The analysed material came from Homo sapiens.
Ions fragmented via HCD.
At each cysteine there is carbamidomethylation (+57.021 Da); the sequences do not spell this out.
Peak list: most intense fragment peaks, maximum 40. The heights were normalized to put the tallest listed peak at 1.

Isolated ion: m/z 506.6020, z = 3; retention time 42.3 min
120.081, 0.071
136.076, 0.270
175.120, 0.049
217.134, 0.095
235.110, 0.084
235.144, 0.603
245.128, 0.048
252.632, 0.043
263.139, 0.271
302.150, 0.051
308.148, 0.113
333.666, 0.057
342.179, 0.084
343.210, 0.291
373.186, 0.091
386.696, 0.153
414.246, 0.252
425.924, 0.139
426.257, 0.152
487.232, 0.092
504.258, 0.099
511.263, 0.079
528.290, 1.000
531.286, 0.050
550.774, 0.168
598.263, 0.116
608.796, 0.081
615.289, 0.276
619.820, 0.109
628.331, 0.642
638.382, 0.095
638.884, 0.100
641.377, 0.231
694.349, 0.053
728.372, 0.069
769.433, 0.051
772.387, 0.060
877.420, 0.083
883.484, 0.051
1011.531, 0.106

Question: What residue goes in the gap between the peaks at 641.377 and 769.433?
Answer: The step is 128.056; glutamine (Q) has residue mass 128.059 and matches it.

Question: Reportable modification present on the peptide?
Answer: None to report.

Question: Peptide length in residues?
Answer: 14 residues.

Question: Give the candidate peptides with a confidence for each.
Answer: YVPFGANQLNAPAR (very strong)

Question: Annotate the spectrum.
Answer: immonium F 120.081, immonium Y 136.076, y1 175.120, a2 235.144, b2-18 245.128, b2 263.139, internal PFG 302.150, b3-18 342.179, y3 343.210, internal PFGA 373.186, y4 414.246, internal PFGAN 487.232, y5-17 511.263, y5 528.290, internal PFGANQ 615.289, y12-17^2+ 619.820, y12^2+ 628.331, y6 641.377, y7 769.433, b8 877.420, y8 883.484, y10 1011.531

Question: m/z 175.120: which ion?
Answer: At m/z 175.120: y1, corresponding to the last residue (R), charge 1+.

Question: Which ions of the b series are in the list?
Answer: b2 and b8.

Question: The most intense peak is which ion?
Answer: The ion at m/z 528.290 is y5, corresponding to the last 5 residues (NAPAR), charge 1+.